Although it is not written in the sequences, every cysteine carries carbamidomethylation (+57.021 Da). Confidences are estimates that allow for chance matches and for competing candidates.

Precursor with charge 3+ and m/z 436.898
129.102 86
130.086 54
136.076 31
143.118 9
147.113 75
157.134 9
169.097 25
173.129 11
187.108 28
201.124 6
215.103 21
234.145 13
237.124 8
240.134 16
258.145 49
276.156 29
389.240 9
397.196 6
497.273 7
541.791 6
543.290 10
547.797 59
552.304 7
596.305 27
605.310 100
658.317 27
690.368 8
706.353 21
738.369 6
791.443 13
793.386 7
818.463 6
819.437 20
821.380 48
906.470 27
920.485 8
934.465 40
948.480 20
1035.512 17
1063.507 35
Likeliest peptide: VDTVRGEYLEK (confidence 99%)
Monoisotopic mass: 1307.6721 Da
Matched intensity: 60%
Bond coverage: 8 of 10
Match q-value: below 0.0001
Precursor neutral mass: 1307.672 Da
Order not fixed by the main ion series: V4-R5, G6-E7
Peak identities: y1 = 147.113; y2 = 276.156; y3 = 389.240; y4 = 552.304; y6 = 738.369; y8++ = 497.273; y9++ = 547.797; y10++ = 605.310; b2 = 215.103; y1-H2O = 129.102; y1-NH3 = 130.086; y2-H2O = 258.145; y10-H2O++ = 596.305; a2 = 187.108; internal TV-CO = 173.129; internal TV = 201.124; immonium Y = 136.076

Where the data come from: Organisms in this study: Sulfurospirillum multivorans and Sulfurospirillum cavolei NBRC 109482. Sample details: material: cells; extract: crude extract, short SDS gel cleanup. Protein cleavage by trypsin. Acquired on Orbitrap Fusion with HCD.